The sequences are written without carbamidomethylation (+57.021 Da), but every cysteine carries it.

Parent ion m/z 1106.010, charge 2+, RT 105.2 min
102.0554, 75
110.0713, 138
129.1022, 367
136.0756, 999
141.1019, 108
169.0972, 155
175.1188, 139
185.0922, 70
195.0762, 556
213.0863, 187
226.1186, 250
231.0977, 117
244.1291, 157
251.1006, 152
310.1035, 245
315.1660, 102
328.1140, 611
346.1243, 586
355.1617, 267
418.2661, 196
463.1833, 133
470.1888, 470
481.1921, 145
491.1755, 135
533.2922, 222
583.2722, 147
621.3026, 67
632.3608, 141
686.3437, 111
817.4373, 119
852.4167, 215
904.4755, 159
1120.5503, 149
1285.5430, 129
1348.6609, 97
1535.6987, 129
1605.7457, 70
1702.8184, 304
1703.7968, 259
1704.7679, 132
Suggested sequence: ETDYPAGEDLSESGQVDKASL, near certain
Molecular formula: C92H143N23O40
Monoisotopic mass: 2209.9863 Da
Backbone bonds with an ion: 11 of 20
Protein: C-Jun-amino-terminal kinase-interacting protein 4 (SPAG9, O60271)
Position in protein: 803-823
Stretches of unproven order: E1-T2, A6-E8, D9-L10, S11-E12, G14-Q15, K18-L21
Fragment matches:
a1	102.0554
imm. Y	136.0756
internal-PA-CO	141.1019
internal-PA	169.0972
b2-H2O	213.0863
internal-PAG	226.1186
b2	231.0977
internal-DK	244.1291
internal-DKA	315.1660
b3-H2O	328.1140
b3	346.1243
internal-PAGE	355.1617
y4	418.2661
internal-PAGED	470.1888
b4-H2O	491.1755
y5	533.2922
internal-PAGEDL	583.2722
y6	632.3608
y8	817.4373
y9	904.4755
y11	1120.5503
y13	1348.6609
y16	1605.7457
y17	1702.8184

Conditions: Source species: Homo sapiens. The sample: material: breast tumour tissue (FFPE) spiked with super-SILAC mix. Fragmented by HCD.